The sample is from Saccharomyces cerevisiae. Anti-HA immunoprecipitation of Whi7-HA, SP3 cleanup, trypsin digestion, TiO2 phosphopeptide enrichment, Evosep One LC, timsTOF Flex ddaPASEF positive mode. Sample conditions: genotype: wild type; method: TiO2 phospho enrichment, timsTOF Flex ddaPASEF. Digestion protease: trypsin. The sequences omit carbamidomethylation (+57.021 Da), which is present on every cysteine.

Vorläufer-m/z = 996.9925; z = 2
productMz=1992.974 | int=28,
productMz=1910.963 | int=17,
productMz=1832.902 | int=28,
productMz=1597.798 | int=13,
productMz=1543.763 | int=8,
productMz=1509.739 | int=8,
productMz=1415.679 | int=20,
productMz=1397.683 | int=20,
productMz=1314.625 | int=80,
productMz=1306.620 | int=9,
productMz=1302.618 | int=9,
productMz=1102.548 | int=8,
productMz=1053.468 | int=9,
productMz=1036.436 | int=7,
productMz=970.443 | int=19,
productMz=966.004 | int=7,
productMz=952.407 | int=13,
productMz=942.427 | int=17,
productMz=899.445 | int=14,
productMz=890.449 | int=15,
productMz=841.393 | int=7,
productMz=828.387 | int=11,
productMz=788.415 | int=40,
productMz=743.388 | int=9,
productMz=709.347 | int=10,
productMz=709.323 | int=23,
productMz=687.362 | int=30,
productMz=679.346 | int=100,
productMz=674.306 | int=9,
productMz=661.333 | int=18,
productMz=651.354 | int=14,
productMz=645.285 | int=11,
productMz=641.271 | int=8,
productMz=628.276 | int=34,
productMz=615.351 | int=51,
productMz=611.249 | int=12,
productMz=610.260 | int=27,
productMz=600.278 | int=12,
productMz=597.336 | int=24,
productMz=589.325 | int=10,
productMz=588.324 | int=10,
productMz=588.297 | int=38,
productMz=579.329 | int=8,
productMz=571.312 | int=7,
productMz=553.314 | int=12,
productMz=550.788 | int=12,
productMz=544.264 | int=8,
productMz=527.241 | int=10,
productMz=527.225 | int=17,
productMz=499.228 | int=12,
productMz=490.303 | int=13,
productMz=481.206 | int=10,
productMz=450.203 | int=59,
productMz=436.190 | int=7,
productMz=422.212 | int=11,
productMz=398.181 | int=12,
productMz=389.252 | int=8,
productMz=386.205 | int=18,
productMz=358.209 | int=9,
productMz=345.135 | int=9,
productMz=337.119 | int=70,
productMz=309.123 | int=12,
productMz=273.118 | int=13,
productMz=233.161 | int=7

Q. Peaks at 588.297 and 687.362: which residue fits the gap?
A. It works out to 99.065, which fits valine (V) (residue mass 99.068).

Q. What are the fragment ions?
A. y5 (588.297) | y6 +V (687.362) | y7 +T (788.415) | y11 (1314.625) | y12 +T (1415.679) | y13 +K (1543.763) | b2 +(+42.01)-M(+15.99)F (337.119) | b3 +L (450.203) | b5 +KT (679.346) | b7 +PN (890.449) | b10 +WET (1306.620) | y8-H2O (899.445) | y10-H2O^2 (600.278) | y12-H2O (1397.683) | b3-CH4SO (386.205) | b5-CH4SO (615.351) | b5-H2O (661.333) | b10-NH3^2 (645.285) | a2 (309.123) | a3 (422.212) | a5 (651.354) | parent (1992.974) | int. FLK (389.252) | int. PNW (398.181) | int. FLKT (490.303) | int. TPNW (499.228) | int. PNWE (527.225)

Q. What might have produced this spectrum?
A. (+42.01)-M(+15.99)FLKTPNWETVNETPK - confident

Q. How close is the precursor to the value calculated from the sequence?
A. The m/z calculates to 996.9904, so the error is +2.1 ppm.

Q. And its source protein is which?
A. Protein SRL3 (SRL3, P36167), residues 1 to 16.

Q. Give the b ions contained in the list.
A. b2, b3, b5, b7 and b10.

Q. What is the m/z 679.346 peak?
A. The peak at m/z 679.346 comes from b5, that is, the first 5 residues (MFLKT), charge 1+.